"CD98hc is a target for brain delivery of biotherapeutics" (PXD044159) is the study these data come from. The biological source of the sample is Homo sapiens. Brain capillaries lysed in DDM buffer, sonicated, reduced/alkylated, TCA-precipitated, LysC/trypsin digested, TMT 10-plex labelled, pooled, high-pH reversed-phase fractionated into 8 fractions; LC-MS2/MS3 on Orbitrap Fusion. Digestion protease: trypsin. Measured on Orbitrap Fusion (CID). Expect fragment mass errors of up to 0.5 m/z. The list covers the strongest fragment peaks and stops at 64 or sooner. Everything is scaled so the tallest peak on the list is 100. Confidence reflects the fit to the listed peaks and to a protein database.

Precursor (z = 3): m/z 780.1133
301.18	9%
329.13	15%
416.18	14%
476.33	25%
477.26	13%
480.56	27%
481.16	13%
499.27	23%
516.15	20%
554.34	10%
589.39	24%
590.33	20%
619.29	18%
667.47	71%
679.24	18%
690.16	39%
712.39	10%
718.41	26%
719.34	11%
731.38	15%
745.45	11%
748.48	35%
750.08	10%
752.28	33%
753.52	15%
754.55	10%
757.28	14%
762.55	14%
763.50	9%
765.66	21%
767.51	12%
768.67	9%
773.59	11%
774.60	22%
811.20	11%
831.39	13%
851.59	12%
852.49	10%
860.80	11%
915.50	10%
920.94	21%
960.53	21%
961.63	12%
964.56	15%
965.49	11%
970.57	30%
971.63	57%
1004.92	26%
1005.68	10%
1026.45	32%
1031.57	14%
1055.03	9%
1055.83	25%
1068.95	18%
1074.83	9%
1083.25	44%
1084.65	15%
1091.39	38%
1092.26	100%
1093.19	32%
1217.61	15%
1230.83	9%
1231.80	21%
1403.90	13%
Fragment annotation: y12++ 690.16; b16++ 1026.45; y17++ 1004.92; b4 718.41; y4 499.27; b14++ 920.94; b6 960.53; b3 619.29; y8-NH3 964.56; b7 1031.57; b5 831.39; y7-NH3 or y15-H2O++ 851.59; b6 isotope 961.63; y15++ 860.80; y14++ 811.20; b4 isotope 719.34; y8-NH3 isotope 965.49
Interpretation: [+229.1629]-TC[+57.0215]QVLEALNVLVNRPNIR
Probability: 90%
Other possibilities: -
Intensity explained: 24%; Neutral mass: 2337.318 Da; Residues whose order the peaks leave open: C2-Q3, L8-R14, P15-N16, I17-R18